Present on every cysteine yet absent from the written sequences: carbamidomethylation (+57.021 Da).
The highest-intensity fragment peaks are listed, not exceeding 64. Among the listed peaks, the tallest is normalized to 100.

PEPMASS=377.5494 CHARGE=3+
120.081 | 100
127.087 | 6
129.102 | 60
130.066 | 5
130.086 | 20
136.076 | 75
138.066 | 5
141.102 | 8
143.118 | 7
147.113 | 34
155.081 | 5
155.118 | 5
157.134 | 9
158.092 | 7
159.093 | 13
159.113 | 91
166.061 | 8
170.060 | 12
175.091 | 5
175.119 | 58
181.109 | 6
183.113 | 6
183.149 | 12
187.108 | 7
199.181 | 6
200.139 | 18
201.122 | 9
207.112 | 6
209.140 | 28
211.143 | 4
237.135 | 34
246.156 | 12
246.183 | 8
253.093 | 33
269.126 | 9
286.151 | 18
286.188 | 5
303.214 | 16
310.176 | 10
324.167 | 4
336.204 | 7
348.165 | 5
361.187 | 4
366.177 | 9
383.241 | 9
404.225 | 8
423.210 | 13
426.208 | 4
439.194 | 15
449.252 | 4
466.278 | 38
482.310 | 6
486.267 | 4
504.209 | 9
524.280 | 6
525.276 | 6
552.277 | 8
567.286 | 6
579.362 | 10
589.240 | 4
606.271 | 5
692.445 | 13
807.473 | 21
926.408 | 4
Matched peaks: {"175.12": "y1", "303.21": "y2", "466.28": "y3", "579.36": "y4", "692.45": "y5", "807.47": "y6", "187.11": "b2", "324.17": "b3", "439.19": "b4", "552.28": "b5", "158.09": "y1-NH3", "286.19": "y2-NH3", "449.25": "y3-NH3", "159.11": "a2", "524.28": "a5", "366.18": "HDL internal", "136.08": "Y immonium"}
First choice: SVHDLIYKR 0.99
PTMs: none
Molecular formula: C51H83N15O14
Theoretical neutral mass: 1129.6244 Da
Mass error: +1.7 ppm
Intensity explained: 39%
Bond coverage: 7 of 8
Precursor neutral mass: 1129.626 Da
Stretches of unproven order: S1-V2

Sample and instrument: The sample derives from Gallus gallus. The protease used was trypsin. How were the spectra acquired? On Q Exactive HF, using HCD.